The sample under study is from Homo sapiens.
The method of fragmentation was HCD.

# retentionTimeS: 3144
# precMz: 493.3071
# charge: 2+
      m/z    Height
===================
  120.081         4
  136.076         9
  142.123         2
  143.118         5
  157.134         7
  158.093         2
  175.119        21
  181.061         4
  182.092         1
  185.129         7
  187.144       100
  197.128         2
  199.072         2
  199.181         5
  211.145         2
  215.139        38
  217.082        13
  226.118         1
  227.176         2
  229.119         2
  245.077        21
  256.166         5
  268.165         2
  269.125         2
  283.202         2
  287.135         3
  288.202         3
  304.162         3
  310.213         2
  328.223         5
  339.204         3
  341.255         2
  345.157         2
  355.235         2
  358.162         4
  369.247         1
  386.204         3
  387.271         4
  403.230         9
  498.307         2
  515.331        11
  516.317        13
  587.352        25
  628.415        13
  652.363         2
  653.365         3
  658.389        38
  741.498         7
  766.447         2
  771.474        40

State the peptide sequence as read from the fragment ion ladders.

Precursor neutral mass is 984.600 Da (m/z 493.3071, charge state 2+).

The y-ion series, read from the C-terminus, with a start of 19.018 (water plus a proton):
y1 175.119: +156.101 = R
y2 304.162: +129.043 = E
y3 403.230: +99.068 = V
y4 516.317: +113.087 = L/I
y5 587.352: +71.035 = A
y6 658.389: +71.037 = A
y7 771.474: +113.085 = L/I
The whole peptide (MH+) lies 214.13 above the last y ion, matching maybe L/I + T; order not shown

From the N-terminus, the b series, with one proton (1.007) as its origin:
b2 215.139: +214.132 = maybe L/I + T; order not shown
b3 328.223: +113.084 = L/I

So far the sequence reads <gap 214.132>LAALVER, with masses in place of the unread parts. Mass does not tell L from I, so L stands for either.

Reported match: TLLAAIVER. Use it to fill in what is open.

214.132 = TL (calculated 214.132)
Total: 984.597 Da calculated, 984.600 Da from the precursor.

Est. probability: 99%
Peaks accounted for: 175.119 (y1), 304.162 (y2), 403.230 (y3), 516.317 (y4), 587.352 (y5), 658.389 (y6), 771.474 (y7), 215.139 (b2), 328.223 (b3), 158.093 (y1-NH3), 287.135 (y2-NH3), 386.204 (y3-NH3), 498.307 (y4-H2O), 197.128 (b2-H2O), 310.213 (b3-H2O), 187.144 (a2), 157.134 (internal LA-CO), 185.129 (internal LA), 199.181 (internal LL-CO), 227.176 (internal LL), 229.119 (internal VE), 256.166 (internal LAA), 355.235 (internal AAIV), 369.247 (internal LLAA)